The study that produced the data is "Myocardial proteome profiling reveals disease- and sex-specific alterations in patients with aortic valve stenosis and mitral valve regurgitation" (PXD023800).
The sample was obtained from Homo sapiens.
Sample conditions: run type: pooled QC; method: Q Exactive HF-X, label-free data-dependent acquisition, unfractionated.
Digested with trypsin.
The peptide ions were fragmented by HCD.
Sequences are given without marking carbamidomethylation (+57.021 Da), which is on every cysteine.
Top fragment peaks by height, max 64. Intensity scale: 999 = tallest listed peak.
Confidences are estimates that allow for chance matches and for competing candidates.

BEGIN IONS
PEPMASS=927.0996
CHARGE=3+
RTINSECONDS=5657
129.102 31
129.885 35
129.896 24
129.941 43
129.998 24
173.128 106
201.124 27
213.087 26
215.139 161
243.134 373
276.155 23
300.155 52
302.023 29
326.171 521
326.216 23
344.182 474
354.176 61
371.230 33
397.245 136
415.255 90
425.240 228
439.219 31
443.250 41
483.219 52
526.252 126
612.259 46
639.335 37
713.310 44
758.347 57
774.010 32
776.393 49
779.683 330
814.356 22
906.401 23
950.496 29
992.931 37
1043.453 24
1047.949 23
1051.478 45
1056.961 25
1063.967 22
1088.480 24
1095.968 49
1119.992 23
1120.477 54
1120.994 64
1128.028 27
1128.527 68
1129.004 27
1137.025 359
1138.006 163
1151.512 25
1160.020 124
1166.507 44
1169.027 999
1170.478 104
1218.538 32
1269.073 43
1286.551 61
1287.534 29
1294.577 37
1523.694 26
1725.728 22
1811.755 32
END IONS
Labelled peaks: 129.102 y1-H2O; 173.128 internal TV-CO; 201.124 internal TV; 215.139 a2; 243.134 b2; 276.155 y2; 326.171 b3-H2O; 344.182 b3; 354.176 internal PGAQ; 415.255 a4; 425.240 b4-H2O; 439.219 y3; 443.250 b4; 483.219 internal PGAQE; 526.252 y4; 612.259 internal PGAQEE; 639.335 y5; 776.393 y6; 906.401 y7-NH3; 1047.949 y17-NH3++; 1051.478 y8; 1120.477 y19++; 1137.025 y20-CH4SO++; 1160.020 y20-H2O++; 1166.507 y9; 1169.027 y20++; 1218.538 y21++; 1269.073 y22++; 1294.577 y10; 1523.694 y12
Best candidate: LETVPGAQEETTTQQDQM[Oxidation]HLSYEK, probability 0.99
PTMs: oxidation on M18
Calculated mass: 2778.2654 Da
Mass error: +4.2 ppm
Share of listed intensity explained: 71%
Species: Homo sapiens
Neutral mass: 2778.277 Da
Order taken from the database: L1-E2, G6-T12, T13-Q14, Q17-M18, E23-K24